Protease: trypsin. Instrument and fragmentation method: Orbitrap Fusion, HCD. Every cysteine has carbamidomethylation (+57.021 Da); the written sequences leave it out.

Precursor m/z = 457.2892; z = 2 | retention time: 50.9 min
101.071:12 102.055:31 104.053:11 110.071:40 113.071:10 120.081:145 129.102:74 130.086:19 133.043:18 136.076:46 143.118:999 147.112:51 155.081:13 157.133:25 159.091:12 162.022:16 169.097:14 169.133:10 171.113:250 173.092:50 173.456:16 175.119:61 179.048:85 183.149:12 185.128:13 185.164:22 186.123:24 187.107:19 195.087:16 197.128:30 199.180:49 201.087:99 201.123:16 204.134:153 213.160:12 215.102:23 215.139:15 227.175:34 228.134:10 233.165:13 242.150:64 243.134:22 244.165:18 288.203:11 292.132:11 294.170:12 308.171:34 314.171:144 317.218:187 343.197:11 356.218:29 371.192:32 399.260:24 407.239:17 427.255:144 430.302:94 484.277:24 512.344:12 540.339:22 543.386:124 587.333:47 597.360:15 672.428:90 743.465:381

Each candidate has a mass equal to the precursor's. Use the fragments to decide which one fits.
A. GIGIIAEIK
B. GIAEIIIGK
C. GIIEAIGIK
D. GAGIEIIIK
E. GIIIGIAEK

Result: B, GIAEIIIGK.

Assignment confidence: confident
Peak labels: a2 = 143.118, y7 = 743.465, b2 = 171.113, y3 = 317.218, y2 = 204.134, int. IAE = 314.171, int. IAEI = 427.255, y5 = 543.386, int. AE = 201.087, y4 = 430.302, y6 = 672.428, y1-H2O = 129.102, b3 = 242.150, y1 = 147.112, int. AE-CO = 173.092, int. II-CO = 199.180, int. II = 227.175, b4 = 371.192, E immonium = 102.055, int. EII = 356.218, int. IA-CO = 157.133, b5 = 484.277, y2-H2O = 186.123, int. EI = 243.134, y2-NH3 = 187.107, y1-NH3 = 130.086, int. EI-CO = 215.139, b6 = 597.360, int. IA = 185.128, a4 = 343.197